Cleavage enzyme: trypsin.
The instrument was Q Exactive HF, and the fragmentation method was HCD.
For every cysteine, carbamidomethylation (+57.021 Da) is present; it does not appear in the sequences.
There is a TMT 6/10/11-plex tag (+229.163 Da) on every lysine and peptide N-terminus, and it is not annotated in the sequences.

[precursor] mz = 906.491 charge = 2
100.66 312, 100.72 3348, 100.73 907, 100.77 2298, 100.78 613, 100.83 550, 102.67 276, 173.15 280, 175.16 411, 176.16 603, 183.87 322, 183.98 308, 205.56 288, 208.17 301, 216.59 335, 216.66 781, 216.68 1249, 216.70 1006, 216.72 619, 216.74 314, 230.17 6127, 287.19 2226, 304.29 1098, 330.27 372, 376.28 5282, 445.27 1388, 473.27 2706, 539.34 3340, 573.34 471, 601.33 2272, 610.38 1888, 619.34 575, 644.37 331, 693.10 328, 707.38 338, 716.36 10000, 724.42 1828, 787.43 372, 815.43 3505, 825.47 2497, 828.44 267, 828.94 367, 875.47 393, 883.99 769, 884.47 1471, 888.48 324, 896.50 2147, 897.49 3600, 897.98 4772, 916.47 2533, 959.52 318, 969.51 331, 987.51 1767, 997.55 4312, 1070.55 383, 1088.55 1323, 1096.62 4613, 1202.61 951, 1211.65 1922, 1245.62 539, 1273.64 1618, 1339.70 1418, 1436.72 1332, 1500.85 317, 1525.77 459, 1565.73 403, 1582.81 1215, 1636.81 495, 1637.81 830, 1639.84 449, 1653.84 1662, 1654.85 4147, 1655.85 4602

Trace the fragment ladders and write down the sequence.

The precursor at m/z 906.491, charge 2+, has a neutral mass of 1810.967 Da.

The y series is read from the C-terminus and starts from water plus a proton (19.018):
y1 376.28: +357.26 = K(+229.16)
y2 539.34: +163.06 = Y
y3 610.38: +71.04 = A
y4 724.42: +114.04 = N
y5 825.47: +101.05 = T
y6 896.50: +71.03 = A
y7 997.55: +101.05 = T
y8 1096.62: +99.07 = V
y9 1211.65: +115.03 = D
y10 1339.70: +128.05 = Q
y11 1525.77: +186.07 = W
Taking the last y ion from MH+ leaves 286.20 = G with the terminal +229.16

b series, read from the N-terminus, beginning at a proton (1.007):
b1 287.19: +286.18 = G with the terminal +229.16
b2 473.27: +186.08 = W
b3 601.33: +128.06 = Q
b4 716.36: +115.03 = D
b5 815.43: +99.07 = V
b6 916.47: +101.04 = T
b7 987.51: +71.04 = A
b8 1088.55: +101.04 = T
b9 1202.61: +114.06 = N
b10 1273.64: +71.03 = A
b11 1436.72: +163.08 = Y
Spacing between the final b ion and MH+ minus water: 357.24 = K(+229.16)

GWQDVTATNAYK matches; calculated mass 1810.962 Da.

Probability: 0.99
Marked peaks:
| m/z | ion |
|---|---|
| 230.17 | whole tag |
| 287.19 | b1 |
| 376.28 | y1 |
| 445.27 | a2 |
| 473.27 | b2 |
| 539.34 | y2 |
| 573.34 | a3 |
| 601.33 | b3 |
| 610.38 | y3 |
| 707.38 | y4-NH3 |
| 716.36 | b4 |
| 724.42 | y4 |
| 787.43 | a5 |
| 815.43 | b5 |
| 825.47 | y5 |
| 888.48 | a6 |
| 896.50 | y6 |
| 897.49 | prec-H2O++ |
| 897.98 | prec-NH3++ |
| 916.47 | b6 |
| 959.52 | a7 |
| 969.51 | b7-H2O |
| 987.51 | b7 |
| 997.55 | y7 |
| 1070.55 | b8-H2O |
| 1088.55 | b8 |
| 1096.62 | y8 |
| 1202.61 | b9 |
| 1211.65 | y9 |
| 1273.64 | b10 |
| 1339.70 | y10 |
| 1436.72 | b11 |
| 1525.77 | y11 |